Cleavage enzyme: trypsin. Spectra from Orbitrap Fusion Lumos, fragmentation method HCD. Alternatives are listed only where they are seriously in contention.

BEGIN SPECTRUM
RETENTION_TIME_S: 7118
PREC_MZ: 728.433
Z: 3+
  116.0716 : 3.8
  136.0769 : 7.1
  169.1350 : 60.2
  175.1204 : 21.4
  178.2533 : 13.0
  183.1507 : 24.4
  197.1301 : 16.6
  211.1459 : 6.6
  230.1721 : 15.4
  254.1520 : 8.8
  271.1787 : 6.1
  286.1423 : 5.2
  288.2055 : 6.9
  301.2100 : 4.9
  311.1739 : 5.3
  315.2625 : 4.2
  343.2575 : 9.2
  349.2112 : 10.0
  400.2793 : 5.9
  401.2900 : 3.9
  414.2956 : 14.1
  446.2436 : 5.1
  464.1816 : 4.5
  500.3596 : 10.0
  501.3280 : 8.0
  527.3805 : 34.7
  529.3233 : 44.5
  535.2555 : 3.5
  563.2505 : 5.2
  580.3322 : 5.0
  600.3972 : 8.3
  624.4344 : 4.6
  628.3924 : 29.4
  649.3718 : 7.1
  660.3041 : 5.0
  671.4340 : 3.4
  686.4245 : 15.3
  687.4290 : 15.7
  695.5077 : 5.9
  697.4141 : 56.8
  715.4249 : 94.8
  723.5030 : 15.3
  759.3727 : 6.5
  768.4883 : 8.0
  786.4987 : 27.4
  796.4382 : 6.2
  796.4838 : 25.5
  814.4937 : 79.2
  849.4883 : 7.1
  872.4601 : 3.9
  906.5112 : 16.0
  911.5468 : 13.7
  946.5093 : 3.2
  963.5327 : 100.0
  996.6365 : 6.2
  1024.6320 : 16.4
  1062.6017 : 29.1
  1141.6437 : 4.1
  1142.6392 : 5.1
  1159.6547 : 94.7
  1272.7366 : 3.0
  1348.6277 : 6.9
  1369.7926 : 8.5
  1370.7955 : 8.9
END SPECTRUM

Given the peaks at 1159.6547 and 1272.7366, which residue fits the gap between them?
Here the gap is 113.0819, a match for leucine or isoleucine (L/I) with its residue mass of 113.0841.

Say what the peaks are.
y1 +R at 175.12, y2 +L at 288.21, y3 +I at 401.29, y4 +V at 500.36, y6 +GE at 686.42, y7 +Y at 849.49, y8 +G at 906.51, y9 +G at 963.53, y10 +V at 1062.60, y11 +P at 1159.65, y11++ at 580.33, y12 +I at 1272.74, y13 +P at 1369.79, b1 +[TMT6plex]-I at 343.26, b2 +G at 400.28, b3 +E at 529.32, b4 +V at 628.39, b5 +S at 715.42, b6 +V at 814.49, b7 +P at 911.55, b8 +I at 1024.63, y2-NH3 at 271.18, y9-NH3 at 946.51, y11-H2O at 1141.64, y11-NH3 at 1142.64, b5-H2O at 697.41, b6-H2O at 796.48, a1 at 315.26, a3 at 501.33, a4 at 600.40, a5 at 687.43, a6 at 786.50, a8 at 996.64, int. VP-CO at 169.14, int. PI-CO at 183.15, int. VP at 197.13, int. PI at 211.15, int. PVG at 254.15, int. GEV at 286.14, int. PVGG at 311.17, imm(Y) at 136.08, cleaved tag at 230.17, y13 isotope at 1370.80

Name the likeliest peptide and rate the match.
[TMT6plex]-IGEVSVPIPVGGYGEVILR (near certain, 99%)

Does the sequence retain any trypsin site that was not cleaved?
No.

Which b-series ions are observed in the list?
b1, b2, b3, b4, b5, b6, b7 and b8.

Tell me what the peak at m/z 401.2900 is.
The peak at m/z 401.2900 belongs to y3, i.e. the last 3 residues (ILR), charge 1+.

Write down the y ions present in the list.
y1, y2, y3, y4, y6, y7, y8, y9, y10, y11, y12 and y13.